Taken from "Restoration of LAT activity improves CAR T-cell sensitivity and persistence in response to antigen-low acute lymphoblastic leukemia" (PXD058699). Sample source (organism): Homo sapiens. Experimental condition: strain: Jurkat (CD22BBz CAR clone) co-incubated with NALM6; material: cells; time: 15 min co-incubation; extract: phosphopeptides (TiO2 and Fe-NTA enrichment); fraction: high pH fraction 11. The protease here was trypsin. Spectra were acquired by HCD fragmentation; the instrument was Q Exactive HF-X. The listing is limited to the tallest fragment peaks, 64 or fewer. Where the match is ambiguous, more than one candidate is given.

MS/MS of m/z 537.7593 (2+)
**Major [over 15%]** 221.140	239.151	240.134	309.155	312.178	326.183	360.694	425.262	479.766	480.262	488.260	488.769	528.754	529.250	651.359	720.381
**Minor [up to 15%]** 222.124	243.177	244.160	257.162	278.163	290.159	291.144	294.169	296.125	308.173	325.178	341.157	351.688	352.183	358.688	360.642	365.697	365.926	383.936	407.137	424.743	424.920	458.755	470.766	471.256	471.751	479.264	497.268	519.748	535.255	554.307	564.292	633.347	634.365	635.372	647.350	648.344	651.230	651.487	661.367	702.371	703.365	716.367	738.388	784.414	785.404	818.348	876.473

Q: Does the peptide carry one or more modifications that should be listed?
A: Yes, list phosphorylation on S3.

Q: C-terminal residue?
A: That is arginine (R).

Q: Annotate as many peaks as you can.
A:
ion	m/z
y_2	312.178
y_3	425.262
y_4	554.307
y_5	651.359
y_5^2+	326.183
y_6	818.348
b_2	257.162
y_2-H2O	294.169
y_5-H2O	633.347
y_6-H3PO4	720.381
y_6-H3PO4^2+	360.694
y_7-H3PO4^2+	424.743
b_2-H2O	239.151
b_2-NH3	240.134
b_3-NH3	407.137
precursor-H3PO4^2+	488.769
precursor-H2O^2+	528.754
precursor-NH3^2+	529.250

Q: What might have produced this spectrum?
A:
#1 QKS[Phospho]PEIHR (very strong, 99%)